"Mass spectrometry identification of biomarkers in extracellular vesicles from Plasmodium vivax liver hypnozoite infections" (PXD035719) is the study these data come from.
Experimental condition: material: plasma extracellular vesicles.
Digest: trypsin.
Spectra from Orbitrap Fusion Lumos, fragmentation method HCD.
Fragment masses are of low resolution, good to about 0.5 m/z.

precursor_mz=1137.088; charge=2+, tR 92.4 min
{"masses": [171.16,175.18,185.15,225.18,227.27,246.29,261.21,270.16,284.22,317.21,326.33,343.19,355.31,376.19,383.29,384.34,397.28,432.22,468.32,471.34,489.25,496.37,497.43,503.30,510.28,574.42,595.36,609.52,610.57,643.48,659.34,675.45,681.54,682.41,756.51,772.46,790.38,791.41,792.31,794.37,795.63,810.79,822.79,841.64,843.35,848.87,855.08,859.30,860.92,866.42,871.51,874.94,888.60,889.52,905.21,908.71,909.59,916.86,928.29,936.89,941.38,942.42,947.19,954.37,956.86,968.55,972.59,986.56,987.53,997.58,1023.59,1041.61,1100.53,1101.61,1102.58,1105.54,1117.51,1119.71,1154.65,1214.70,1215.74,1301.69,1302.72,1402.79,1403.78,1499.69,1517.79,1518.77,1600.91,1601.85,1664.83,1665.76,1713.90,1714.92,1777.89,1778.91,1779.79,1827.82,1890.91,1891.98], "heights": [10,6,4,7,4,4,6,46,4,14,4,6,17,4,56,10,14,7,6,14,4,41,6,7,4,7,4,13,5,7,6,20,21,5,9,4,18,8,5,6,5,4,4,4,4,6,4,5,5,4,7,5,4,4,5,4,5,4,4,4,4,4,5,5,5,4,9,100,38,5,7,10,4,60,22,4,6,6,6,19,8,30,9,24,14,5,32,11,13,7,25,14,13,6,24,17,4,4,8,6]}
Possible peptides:
1. AVVIIIM(+15.99)DTSLDPVDTAADAAR, 0.99
Monoisotopic mass: 2272.1621 Da | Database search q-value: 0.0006 | Measured neutral mass: 2272.161 Da | Order not fixed by the main ion series: A1-V2
Ions assigned: 986.56 -> y10, 1101.61 -> y11, 383.29 -> b4, 270.16 -> b3, 496.37 -> b5, 987.53 -> y10 13C, 1517.79 -> y15, 1301.69 -> y13, 1664.83 -> y16, 1402.79 -> y14, 1777.89 -> y17, 1102.58 -> y11 13C, 675.45 -> y7, 1214.70 -> y12, 790.38 -> y8, 1778.91 -> y17 13C, 355.31 -> a4, 1665.76 -> y16 13C, 317.21 -> y3, 1403.78 -> y14 13C, 609.52 -> b6, 1518.77 -> y15 13C, 171.16 -> b2, 1041.61 -> b10-H2O, 384.34 -> b4 13C, 1302.72 -> y13 13C, 972.59 -> b9, 756.51 -> b7, 1890.91 -> y18, 1215.74 -> y12 13C, 791.41 -> y8 13C, 574.42 -> y6, 503.30 -> y5, 432.22 -> y4, 1891.98 -> y18 13C, 175.18 -> y1, 497.43 -> b5 13C, 468.32 -> a5, 1154.65 -> b11-H2O, 610.57 -> b6 13C, 1499.69 -> y15-H2O, 889.52 -> y9, 246.29 -> y2, 772.46 -> y8-H2O, 968.55 -> y10-H2O